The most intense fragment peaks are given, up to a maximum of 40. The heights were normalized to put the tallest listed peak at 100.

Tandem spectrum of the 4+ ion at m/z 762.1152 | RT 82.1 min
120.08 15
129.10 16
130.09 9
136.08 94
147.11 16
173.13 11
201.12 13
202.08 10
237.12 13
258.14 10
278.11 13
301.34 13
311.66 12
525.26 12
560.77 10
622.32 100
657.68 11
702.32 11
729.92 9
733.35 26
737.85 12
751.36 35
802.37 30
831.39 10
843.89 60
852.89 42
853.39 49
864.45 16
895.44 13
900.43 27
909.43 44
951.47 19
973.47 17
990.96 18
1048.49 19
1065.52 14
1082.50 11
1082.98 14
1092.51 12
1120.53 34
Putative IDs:
  TYMGLRNHFPGEAETLYNSLEPSYQK | 99%
Mods: none
Formula: C136H201N35O43S
Error: -0.7 ppm
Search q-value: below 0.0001
Source protein: CLIP-associating protein 2 (Clasp2, Q8BRT1)
Location: 283-308
Species: Mus musculus
Observed mass: 3044.432 Da
Order taken from the database: T1-H8, P10-E12, S23-Q25
Ions assigned: 147.11 -> y1, 525.26 -> y4, 622.32 -> y5, 311.66 -> y5++, 751.36 -> y6, 864.45 -> y7, 951.47 -> y8, 1065.52 -> y9, 973.47 -> b8, 1120.53 -> b9, 560.77 -> b9++, 702.32 -> b12++, 737.85 -> b13++, 802.37 -> b14++, 852.89 -> b15++, 909.43 -> b16++, 990.96 -> b17++, 129.10 -> y1-H2O, 130.09 -> y1-NH3, 258.14 -> y2-NH3, 733.35 -> y6-H2O, 1048.49 -> y9-NH3, 843.89 -> b15-H2O++, 900.43 -> b16-H2O++, 1082.50 -> b19-H2O++, 1082.98 -> b19-NH3++, 237.12 -> a2, 173.13 -> internal SL-CO, 201.12 -> internal SL, 202.08 -> internal NS, 278.11 -> internal YN, 120.08 -> F immonium, 136.08 -> Y immonium, 853.39 -> b15++ iso1

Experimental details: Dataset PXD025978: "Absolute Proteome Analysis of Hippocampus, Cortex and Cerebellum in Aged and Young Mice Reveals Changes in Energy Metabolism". Biological source: Mus musculus. Brain regions lysed in SDS; MED FASP digestion with LysC then trypsin without cysteine alkylation; LC-MS/MS on Q Exactive HF; MaxQuant analysis with total protein approach quantification. Sample details: strain: C57BL/10J; extract: SDS lysate, MED FASP LysC and trypsin digest. The digesting enzyme was trypsin. The instrument in this experiment was Q Exactive HF; ions were fragmented by HCD.